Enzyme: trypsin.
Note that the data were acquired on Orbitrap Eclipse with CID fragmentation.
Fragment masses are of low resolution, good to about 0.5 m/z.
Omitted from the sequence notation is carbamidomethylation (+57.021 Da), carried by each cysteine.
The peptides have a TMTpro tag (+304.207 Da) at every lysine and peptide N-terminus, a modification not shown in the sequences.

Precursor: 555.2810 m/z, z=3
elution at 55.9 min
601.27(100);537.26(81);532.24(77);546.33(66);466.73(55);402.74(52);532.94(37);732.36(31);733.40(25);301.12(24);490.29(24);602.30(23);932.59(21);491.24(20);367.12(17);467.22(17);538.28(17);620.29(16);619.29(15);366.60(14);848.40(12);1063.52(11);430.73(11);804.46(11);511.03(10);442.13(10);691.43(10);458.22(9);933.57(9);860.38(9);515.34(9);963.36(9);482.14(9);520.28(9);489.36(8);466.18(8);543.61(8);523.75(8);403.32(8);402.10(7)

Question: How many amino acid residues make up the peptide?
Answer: Residues: 12.

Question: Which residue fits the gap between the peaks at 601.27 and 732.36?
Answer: The match is methionine (M): gap 131.09, residue mass 131.04.

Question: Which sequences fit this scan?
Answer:
1. IAEDAQMPAEER - 99%

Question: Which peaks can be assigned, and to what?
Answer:
301.12: y5(2+)
366.60: y6(2+)
402.74: b5(2+)
430.73: y7(2+)
466.18: y8(2+)
467.22: b6(2+)
489.36: b2
532.24: b7(2+)
601.27: y5
602.30: y5 isotope
732.36: y6
804.46: b5
860.38: y7
932.59: b6
933.57: b6 isotope
1063.52: b7

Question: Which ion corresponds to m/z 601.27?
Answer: For m/z 601.27, the assignment is y5: the last 5 residues (PAEER), charge 1+.

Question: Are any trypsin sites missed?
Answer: No missed sites.